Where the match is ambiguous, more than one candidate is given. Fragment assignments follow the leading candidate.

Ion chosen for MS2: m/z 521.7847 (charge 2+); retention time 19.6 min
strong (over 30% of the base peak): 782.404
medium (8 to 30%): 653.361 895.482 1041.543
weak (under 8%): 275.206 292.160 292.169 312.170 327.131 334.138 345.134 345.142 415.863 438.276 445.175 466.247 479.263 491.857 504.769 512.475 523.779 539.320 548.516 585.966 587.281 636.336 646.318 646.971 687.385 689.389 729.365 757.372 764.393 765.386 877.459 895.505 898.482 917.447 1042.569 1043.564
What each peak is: 275.206 -> y2, 438.276 -> y3, 539.320 -> y4, 653.361 -> y5, 782.404 -> y6, 895.482 -> y7, 636.336 -> y5-NH3, 764.393 -> y6-H2O, 765.386 -> y6-NH3, 587.281 -> b5-H2O, 327.131 -> int. ENT-H2O, 345.142 -> int. ENT
Top candidate: FIENTYKK
Confidence: firm
PTMs: none | Molecular formula: C49H75N11O14 | Mass error: +5.1 ppm | Bond coverage: 6 of 7 | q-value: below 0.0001 | Species: Chryseobacterium nematophagum

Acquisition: Origin (species): Chryseobacterium nematophagum. Conditions of this sample: material: culture supernatant (secreted proteins); time: overnight culture; extract: TCA precipitation. For digestion, trypsin was used. Tandem mass spectra were obtained on timsTOF HT.